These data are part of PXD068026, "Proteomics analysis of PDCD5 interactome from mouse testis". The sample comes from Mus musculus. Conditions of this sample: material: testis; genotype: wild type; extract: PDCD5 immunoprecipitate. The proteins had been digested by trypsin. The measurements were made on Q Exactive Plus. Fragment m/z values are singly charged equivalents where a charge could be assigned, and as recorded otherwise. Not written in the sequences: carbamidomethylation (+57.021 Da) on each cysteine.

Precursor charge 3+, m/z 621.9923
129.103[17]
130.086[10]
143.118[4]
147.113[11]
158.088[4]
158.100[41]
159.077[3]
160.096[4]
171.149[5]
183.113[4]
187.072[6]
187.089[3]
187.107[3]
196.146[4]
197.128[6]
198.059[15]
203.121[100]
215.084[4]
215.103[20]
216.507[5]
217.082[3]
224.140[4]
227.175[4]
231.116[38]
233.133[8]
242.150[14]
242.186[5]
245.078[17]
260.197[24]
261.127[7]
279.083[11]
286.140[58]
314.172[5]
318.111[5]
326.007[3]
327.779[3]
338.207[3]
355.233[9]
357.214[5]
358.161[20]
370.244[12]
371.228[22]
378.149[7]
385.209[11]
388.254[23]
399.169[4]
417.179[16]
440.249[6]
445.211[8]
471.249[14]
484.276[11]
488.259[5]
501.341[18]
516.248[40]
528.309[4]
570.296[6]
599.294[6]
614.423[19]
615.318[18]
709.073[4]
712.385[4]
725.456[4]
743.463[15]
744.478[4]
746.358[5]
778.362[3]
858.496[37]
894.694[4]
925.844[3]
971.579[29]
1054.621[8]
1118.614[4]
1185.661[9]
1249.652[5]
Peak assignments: {"y1-H2O": 129.103, "y1-NH3": 130.086, "y1": 147.113, "internal DA-CO": 159.077, "internal DA": 187.072, "internal VD-CO": 187.107, "a2": 203.121, "internal VD": 215.103, "internal DE-CO": 217.082, "internal LL": 227.175, "b2": 231.116, "internal M[Oxidation]L-CO": 233.133, "internal LQ": 242.150, "y2-H2O": 242.186, "internal DE": 245.078, "y2": 260.197, "internal M[Oxidation]L": 261.127, "internal MM[Oxidation]": 279.083, "internal VDA": 286.140, "internal VVD": 314.172, "internal LLQ": 355.233, "internal LDE": 358.161, "y3-H2O": 370.244, "y3-NH3": 371.228, "internal VMM[Oxidation]": 378.149, "internal VVDA": 385.209, "y3": 388.254, "internal DAVM": 417.179, "b4": 445.211, "internal LDEL": 471.249, "internal ELLQ": 484.276, "y4": 501.341, "b5": 516.248, "y5": 614.423, "b6": 615.318, "y6-H2O": 725.456, "y6": 743.463, "b7": 746.358, "y7": 858.496, "y8": 971.579, "y9-CH4SO": 1054.621, "y9": 1118.614, "y10-CH4SO": 1185.661, "y10": 1249.652}
First choice: MVVDAVMM[Oxidation]LDELLQLK
Conf.: 99%
PTMs: oxidation on M8; Mass error: -0.3 ppm; Bond coverage: 13 of 15; Taxon: Mus musculus